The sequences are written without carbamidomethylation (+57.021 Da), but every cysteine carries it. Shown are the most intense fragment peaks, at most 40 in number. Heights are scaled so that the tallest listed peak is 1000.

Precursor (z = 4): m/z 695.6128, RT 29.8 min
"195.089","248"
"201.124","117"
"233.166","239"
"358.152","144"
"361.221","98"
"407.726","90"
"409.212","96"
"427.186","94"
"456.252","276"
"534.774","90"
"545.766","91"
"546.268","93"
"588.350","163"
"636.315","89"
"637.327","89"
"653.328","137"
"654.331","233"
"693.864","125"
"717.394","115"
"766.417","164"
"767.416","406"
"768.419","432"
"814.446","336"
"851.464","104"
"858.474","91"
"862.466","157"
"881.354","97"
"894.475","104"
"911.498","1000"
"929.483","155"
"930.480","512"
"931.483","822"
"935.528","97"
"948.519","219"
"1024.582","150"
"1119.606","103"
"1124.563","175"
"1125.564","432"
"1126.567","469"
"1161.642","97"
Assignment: GCGPEKDHVFLQLHHLPPEQLATR
Match confidence: 0.90
Modified residues: only the fixed ones
Chemical formula: C123H191N37O35S
Theoretical neutral mass: 2778.4024 Da
Precursor error: +7.1 ppm
Intensity explained: 28%
Bonds covered: 7 of 23
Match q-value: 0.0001
Measured neutral mass: 2778.422 Da
Assigned peaks: 588.35 = y5, 717.39 = y6, 814.45 = y7, 407.73 = y7²⁺, 911.50 = y8, 456.25 = y8²⁺, 1024.58 = y9, 1161.64 = y10, 881.35 = b8, 894.48 = y8-NH3

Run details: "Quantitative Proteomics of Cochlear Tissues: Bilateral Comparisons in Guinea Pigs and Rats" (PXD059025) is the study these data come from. Organisms in this study: Rattus norvegicus and Cavia porcellus. Conditions of this sample: run type: fraction series; material: cochlea (whole tissue); health: healthy; extract: SDS-PAGE in-gel trypsin digest; fraction: gel slice 4. Enzymatic digestion was performed using trypsin. The peptide ions were fragmented by HCD; the mass spectrometer was Q Exactive.